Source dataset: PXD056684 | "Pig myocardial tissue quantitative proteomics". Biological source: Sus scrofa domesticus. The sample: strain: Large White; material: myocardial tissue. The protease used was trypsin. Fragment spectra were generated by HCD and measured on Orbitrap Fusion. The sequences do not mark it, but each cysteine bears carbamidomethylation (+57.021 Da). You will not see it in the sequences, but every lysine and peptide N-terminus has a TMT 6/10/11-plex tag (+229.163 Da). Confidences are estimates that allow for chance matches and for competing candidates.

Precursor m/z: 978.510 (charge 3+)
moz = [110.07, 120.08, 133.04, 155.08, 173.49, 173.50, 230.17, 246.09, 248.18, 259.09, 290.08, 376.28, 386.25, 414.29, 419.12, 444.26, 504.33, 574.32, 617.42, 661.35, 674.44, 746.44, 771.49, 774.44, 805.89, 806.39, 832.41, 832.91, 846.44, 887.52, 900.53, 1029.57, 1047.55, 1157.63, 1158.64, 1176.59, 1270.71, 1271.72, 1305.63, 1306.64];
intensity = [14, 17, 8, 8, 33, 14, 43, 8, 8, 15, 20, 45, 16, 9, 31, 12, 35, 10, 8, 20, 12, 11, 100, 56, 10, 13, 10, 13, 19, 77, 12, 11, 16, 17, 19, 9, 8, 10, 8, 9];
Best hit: ALCSLICEEMNILGAEEPGIQK
Estimated probability: 99%
Modifications: only the fixed ones; Formula: C120[13C]8H215N29[15N]2O40S3; Theoretical neutral mass: 2932.5114 Da; Explained intensity: 80%; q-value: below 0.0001; Precursor neutral mass: 2932.508 Da
Ions assigned: y1 (376.28); y2 (504.33); y3 (617.42); y4 (674.44); y5 (771.49); y5++ (386.25); y6 (900.53); y7 (1029.57); y9 (1157.63); y10 (1270.71); b2 (414.29); b3 (574.32); b4 (661.35); b5 (774.44); b6 (887.52); b7 (1047.55); b8 (1176.59); b9 (1305.63); a5 (746.44); internal PG (155.08); internal MN (246.09); internal EE (259.09); internal CE (290.08); internal CEE (419.12); immonium C(cam) (133.04); tag ion (230.17); y9 iso1 (1158.64); y10 iso1 (1271.72); b9 iso1 (1306.64)